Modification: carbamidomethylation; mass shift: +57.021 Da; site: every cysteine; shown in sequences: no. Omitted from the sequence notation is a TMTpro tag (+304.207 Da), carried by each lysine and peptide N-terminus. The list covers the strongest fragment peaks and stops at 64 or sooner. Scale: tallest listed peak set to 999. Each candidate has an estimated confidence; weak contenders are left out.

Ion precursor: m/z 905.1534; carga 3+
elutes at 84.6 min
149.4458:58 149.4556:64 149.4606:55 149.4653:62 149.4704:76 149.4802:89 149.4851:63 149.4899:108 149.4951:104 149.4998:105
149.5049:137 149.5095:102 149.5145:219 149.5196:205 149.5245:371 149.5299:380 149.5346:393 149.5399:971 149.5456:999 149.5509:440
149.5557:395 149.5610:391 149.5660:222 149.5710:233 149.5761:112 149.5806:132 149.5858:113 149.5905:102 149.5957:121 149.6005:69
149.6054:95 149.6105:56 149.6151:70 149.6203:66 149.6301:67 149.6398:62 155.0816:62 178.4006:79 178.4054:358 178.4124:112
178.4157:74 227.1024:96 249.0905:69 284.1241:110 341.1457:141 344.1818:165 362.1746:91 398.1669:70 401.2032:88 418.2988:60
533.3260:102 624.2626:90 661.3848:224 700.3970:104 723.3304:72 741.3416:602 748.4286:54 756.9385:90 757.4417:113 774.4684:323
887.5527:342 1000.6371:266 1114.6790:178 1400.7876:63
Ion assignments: y8 at 741.3416 | b5 at 887.5527 | b4 at 774.4684 | b6 at 1000.6371 | b3 at 661.3848 | b7 at 1114.6790 | y3 at 344.1818 | int. PGGE at 341.1457 | b4-17 at 757.4417 | int. EGP at 284.1241 | b2 at 533.3260 | int. ITM(+15.99) at 362.1746 | y4 at 401.2032 | y8-18 at 723.3304 | int. PGGEG at 398.1669 | b1 at 418.2988
Interpretation: LDQILLNGNNITM(+15.99)LVPGGEGPEV (confidence 90%)
Mods: oxidation on M13
Chemical formula: C112[13C]7H198N28[15N]2O39S
Bonds covered: 10 of 22
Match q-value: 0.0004
Protein: U6 snRNA-associated Sm-like protein LSm5 (LSM5, Q9Y4Y9)
Location: 69-91
Species: Homo sapiens
Neutral mass: 2712.438 Da
Residues whose order the peaks leave open: G8-V15, P16-E19, P21-V23

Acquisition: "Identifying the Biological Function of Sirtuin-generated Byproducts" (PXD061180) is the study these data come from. Organism of origin: Homo sapiens. The digestion used trypsin. Acquisition: HCD on Orbitrap Fusion Lumos.